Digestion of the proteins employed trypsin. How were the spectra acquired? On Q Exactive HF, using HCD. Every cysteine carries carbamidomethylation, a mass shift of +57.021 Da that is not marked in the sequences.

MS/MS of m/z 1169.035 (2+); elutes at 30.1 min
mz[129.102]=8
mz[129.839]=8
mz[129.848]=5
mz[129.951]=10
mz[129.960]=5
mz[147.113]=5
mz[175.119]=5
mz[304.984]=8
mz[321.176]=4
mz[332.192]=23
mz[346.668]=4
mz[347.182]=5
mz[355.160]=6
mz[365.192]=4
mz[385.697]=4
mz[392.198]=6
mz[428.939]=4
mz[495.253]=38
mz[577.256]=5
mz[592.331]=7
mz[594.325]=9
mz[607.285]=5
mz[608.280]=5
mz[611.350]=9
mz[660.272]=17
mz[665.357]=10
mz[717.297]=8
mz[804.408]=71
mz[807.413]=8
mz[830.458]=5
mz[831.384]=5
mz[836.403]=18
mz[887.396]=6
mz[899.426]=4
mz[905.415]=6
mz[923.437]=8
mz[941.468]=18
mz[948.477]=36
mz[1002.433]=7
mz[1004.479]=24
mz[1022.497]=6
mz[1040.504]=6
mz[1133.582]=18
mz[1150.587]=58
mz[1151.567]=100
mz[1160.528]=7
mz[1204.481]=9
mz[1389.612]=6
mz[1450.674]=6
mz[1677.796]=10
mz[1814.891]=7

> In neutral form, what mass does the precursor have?
Mass (neutral) 2336.055 Da, computed as (m/z − 1.00728) × 2.

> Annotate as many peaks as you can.
| m/z | ion |
|---|---|
| 147.113 | y1 |
| 332.192 | y3 |
| 495.253 | y4 |
| 594.325 | y5 |
| 665.357 | y6 |
| 948.477 | y9 |
| 1133.582 | y11 |
| 1450.674 | y14 |
| 1677.796 | y17 |
| 1814.891 | y18 |
| 660.272 | b6 |
| 717.297 | b7 |
| 887.396 | b9 |
| 1002.433 | b10 |
| 1204.481 | b12 |
| 1389.612 | b14 |
| 129.102 | y1-H2O |
| 899.426 | y18-NH3++ |
| 1160.528 | prec-NH3++ |
| 355.160 | int(PADA) |
| 365.192 | int(HGGL) |

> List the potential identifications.
NSSYAHGGLDSN(deam)GKPADAVYGQK - 0.98

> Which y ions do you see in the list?
y1, y3, y4, y5, y6, y9, y11, y14, y17 and y18.

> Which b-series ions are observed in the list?
b6, b7, b9, b10, b12 and b14.